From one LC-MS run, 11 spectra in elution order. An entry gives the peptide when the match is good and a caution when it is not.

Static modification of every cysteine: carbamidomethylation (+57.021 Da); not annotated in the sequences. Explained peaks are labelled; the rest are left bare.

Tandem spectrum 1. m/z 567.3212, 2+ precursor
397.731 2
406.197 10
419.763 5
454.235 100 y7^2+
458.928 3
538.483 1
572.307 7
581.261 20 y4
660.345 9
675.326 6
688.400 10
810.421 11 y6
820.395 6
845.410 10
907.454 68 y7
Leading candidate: LIPTKENYR (90%)
PTMs: none; Mass error: +3.3 ppm; Explained intensity: 75%; Bonds covered: 3 of 8; Precursor neutral mass: 1132.628 Da

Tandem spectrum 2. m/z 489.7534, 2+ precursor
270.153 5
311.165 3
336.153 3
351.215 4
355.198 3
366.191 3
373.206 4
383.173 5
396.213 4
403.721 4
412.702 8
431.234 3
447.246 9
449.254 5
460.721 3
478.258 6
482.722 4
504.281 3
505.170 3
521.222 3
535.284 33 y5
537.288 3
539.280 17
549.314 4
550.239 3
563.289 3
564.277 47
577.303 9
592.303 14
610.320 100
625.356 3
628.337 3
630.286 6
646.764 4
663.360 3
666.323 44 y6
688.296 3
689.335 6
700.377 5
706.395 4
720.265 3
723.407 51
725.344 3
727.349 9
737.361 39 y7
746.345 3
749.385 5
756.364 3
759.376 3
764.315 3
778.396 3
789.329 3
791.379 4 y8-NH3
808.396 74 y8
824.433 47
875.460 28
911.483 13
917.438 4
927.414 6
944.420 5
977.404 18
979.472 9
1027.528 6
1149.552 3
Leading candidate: AVAAMSSVSR (90%)
PTMs: none; Mass error: -4.3 ppm; Explained intensity: 26%; Bonds covered: 4 of 9; Source protein: Beta-ketoacyl-[acyl-carrier-protein] synthase III (fabH, A0A1M5MY96); Precursor neutral mass: 977.492 Da

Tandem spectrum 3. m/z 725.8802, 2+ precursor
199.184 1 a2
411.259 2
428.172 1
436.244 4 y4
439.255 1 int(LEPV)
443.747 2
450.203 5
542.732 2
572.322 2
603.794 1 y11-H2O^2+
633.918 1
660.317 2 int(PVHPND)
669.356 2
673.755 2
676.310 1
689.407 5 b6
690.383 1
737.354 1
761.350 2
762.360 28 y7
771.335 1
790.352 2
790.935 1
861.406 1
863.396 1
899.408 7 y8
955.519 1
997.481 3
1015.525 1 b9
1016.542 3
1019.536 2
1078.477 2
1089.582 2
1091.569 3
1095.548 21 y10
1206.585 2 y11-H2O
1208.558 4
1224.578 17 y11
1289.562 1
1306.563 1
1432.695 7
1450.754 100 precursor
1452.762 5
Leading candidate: ILEPVHPNDTSTK (90%)
PTMs: none; Mass error: -0.4 ppm; Explained intensity: 75%; Bonds covered: 5 of 12; Source protein: Predicted O-methyltransferase YrrM (SAMN05444388_101127, A0A1M5FVL0); Precursor neutral mass: 1449.746 Da

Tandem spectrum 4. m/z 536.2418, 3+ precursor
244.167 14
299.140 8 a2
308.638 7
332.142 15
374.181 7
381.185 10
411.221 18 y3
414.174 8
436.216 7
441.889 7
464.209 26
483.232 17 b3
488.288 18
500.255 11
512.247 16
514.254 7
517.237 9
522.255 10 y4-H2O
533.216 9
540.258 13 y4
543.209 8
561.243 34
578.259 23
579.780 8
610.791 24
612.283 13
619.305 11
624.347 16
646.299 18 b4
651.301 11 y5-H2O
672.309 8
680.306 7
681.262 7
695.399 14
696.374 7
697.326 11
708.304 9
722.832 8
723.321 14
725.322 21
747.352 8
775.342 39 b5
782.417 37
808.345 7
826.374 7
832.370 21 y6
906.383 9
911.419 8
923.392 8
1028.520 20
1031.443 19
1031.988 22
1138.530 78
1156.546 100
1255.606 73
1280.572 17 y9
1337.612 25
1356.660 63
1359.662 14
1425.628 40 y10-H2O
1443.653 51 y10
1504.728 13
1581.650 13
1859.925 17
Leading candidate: YYRYEYEETYK (99%)
PTMs: none; Mass error: +3.0 ppm; Explained intensity: 22%; Bonds covered: 7 of 10; Precursor neutral mass: 1605.704 Da

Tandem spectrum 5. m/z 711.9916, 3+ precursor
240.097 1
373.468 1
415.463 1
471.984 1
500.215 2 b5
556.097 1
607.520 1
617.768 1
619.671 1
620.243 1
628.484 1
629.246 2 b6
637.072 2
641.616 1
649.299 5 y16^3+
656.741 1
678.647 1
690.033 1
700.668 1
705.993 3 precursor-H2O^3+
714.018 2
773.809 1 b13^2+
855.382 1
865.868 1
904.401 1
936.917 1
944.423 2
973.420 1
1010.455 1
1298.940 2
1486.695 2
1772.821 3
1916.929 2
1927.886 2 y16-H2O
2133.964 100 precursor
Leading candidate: TSSSHEEGCDRNWLINTK (60%)
Precursor neutral mass: 2132.953 Da

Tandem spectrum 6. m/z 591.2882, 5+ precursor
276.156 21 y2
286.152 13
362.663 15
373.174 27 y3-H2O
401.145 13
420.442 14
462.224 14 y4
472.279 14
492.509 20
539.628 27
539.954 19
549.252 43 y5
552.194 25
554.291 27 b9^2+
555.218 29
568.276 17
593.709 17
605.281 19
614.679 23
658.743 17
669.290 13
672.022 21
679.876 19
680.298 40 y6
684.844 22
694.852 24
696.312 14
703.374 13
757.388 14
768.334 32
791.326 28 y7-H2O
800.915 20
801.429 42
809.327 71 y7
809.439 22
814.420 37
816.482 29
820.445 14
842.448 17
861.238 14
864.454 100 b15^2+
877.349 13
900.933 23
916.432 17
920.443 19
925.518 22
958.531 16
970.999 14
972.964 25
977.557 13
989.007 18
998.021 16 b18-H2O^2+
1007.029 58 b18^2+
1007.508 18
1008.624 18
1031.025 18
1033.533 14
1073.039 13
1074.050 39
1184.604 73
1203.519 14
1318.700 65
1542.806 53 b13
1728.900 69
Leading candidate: TIDAHHYLRPIPQGQLDGMEMSADEK (90%)
PTMs: none; Mass error: +4.7 ppm; Explained intensity: 30%; Bonds covered: 9 of 25; Source protein: Starch-binding associating with outer membrane (SAMN05444388_11738, A0A1M5VFK1); Precursor neutral mass: 2951.405 Da

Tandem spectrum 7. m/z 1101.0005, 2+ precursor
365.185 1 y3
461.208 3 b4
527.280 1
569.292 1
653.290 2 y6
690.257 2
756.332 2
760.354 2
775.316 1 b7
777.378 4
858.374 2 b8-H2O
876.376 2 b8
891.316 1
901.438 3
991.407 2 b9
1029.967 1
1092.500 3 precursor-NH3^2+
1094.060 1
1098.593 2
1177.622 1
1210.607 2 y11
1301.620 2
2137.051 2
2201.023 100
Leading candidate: IM[Oxidation]AEGQETDPIVFTSNSSMK (90%)
PTMs: oxidation on M2; Mass error: -7.4 ppm; Explained intensity: 12%; Bonds covered: 6 of 19; Source protein: T9SS C-terminal target domain-containing protein (SAMN05444388_104392, A0A1M5N246); Precursor neutral mass: 2199.986 Da

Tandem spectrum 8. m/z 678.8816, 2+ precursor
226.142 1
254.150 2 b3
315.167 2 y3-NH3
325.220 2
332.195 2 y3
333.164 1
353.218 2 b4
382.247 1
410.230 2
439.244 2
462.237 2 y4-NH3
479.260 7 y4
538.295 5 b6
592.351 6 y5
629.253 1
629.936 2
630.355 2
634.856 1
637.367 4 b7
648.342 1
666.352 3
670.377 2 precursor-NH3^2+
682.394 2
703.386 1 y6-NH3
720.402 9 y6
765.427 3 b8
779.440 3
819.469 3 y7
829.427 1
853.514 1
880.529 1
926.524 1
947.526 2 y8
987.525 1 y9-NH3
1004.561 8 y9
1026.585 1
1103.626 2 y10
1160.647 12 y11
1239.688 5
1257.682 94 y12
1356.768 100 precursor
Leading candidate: VPGVGQVQIFGQK (99%)
PTMs: none; Mass error: -5.5 ppm; Explained intensity: 89%; Bonds covered: 10 of 12; Precursor neutral mass: 1355.749 Da

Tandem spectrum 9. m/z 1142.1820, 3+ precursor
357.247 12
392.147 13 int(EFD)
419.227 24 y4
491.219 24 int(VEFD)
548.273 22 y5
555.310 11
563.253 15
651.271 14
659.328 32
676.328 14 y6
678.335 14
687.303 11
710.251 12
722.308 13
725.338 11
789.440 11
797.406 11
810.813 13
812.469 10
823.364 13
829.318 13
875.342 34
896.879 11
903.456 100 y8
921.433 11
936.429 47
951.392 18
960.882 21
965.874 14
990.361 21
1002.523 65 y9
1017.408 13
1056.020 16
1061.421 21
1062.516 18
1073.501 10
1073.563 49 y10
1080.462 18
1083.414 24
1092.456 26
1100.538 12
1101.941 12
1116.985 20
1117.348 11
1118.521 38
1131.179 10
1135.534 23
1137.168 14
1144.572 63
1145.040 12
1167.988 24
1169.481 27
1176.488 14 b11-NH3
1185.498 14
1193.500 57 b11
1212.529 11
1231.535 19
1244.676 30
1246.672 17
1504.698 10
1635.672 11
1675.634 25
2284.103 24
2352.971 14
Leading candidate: YTGTLDANDQNPNDDGVEFDVAAVNIQENGTK (90%)
PTMs: none; Mass error: -2.8 ppm; Explained intensity: 28%; Bonds covered: 7 of 31; Source protein: Cell surface protein SprA (BKM63_09260, A0A1J7BT01); Precursor neutral mass: 3423.524 Da

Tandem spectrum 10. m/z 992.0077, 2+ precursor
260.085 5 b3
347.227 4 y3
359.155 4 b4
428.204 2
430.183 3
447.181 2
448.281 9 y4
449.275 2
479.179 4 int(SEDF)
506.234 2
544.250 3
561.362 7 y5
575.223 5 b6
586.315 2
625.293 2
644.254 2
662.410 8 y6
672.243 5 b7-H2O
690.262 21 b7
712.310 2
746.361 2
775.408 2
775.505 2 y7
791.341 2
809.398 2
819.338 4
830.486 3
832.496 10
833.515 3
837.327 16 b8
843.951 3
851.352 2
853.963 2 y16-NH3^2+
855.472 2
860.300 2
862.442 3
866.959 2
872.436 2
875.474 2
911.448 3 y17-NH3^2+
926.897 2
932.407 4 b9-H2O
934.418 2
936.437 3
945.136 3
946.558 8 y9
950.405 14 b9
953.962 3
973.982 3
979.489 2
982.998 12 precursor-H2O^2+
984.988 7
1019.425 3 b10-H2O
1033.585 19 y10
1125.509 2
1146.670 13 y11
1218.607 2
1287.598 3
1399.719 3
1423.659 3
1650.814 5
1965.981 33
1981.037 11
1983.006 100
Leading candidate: SGDVSEDFLSNGLTLTSLK (99%)
PTMs: none; Mass error: +8.3 ppm; Explained intensity: 39%; Bonds covered: 12 of 18; Source protein: Peptidase M1 membrane alanine aminopeptidase domain-containing protein (SAMN05444388_102437, A0A1M5J9L9); Precursor neutral mass: 1982.001 Da

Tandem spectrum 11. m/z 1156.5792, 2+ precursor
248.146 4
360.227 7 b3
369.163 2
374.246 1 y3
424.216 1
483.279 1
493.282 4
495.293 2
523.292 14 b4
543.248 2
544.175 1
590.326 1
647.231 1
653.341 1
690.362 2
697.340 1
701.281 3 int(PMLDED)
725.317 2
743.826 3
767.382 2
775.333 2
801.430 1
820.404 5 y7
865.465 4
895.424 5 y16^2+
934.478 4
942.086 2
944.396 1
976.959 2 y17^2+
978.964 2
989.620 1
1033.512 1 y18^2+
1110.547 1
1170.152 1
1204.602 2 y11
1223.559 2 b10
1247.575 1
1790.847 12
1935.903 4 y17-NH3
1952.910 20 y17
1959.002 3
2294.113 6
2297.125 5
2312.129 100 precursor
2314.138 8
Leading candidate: VFLYPMLDEDGVLMNSNNLK (90%)
PTMs: none; Mass error: +9.1 ppm; Explained intensity: 66%; Bonds covered: 7 of 19; Source protein: Nicotinate-nucleotide adenylyltransferase (SAMN05444388_105187, A0A1M5P0B1); Precursor neutral mass: 2311.144 Da

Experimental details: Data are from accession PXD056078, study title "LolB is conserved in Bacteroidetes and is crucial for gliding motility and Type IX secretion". The specimen is from Flavobacterium johnsoniae. Protease used: trypsin. Instrument | timsTOF Pro.